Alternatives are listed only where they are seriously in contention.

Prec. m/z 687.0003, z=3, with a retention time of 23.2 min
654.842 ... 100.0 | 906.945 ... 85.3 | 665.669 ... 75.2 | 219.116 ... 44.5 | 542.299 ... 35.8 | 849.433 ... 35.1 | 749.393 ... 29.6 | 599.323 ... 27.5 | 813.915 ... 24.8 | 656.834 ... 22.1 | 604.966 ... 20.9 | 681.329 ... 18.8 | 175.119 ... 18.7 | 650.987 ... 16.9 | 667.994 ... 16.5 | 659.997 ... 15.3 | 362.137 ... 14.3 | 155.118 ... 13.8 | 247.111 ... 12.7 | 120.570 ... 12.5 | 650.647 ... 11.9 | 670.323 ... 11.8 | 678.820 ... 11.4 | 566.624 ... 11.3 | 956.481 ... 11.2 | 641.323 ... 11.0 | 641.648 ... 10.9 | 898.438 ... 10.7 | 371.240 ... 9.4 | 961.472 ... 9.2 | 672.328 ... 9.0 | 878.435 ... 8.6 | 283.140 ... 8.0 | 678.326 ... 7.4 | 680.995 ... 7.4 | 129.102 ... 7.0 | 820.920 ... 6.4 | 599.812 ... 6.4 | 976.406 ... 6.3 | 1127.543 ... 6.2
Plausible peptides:
  M[Oxidation]VDAEK[Carbamidomethyl]NDANIREEPVR	fair, 75%
Peak annotations: 175.119 is y1 | 219.116 is a2 | 247.111 is b2 | 362.137 is b3 | 371.240 is y3 | 542.299 is y9++ | 566.624 is y14+++ | 599.812 is y10++ | 604.966 is y15+++ | 656.834 is y11++ | 665.669 is precursor-CH4SO+++ | 680.995 is precursor-H2O+++ | 681.329 is precursor-NH3+++ | 749.393 is y12++ | 813.915 is y13++ | 849.433 is y14++ | 898.438 is y15-NH3++ | 906.945 is y15++ | 956.481 is y16++ | 976.406 is b8

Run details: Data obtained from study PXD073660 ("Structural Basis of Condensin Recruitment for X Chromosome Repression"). Origin (species): Caenorhabditis elegans. Conditions of this sample: treatment: BS3 cross-linking; dose: 0.5 mM BS3; extract: in-gel trypsin digest of cross-linked bands. The protease used was trypsin. The experiment used Orbitrap Ascend as its mass spectrometer.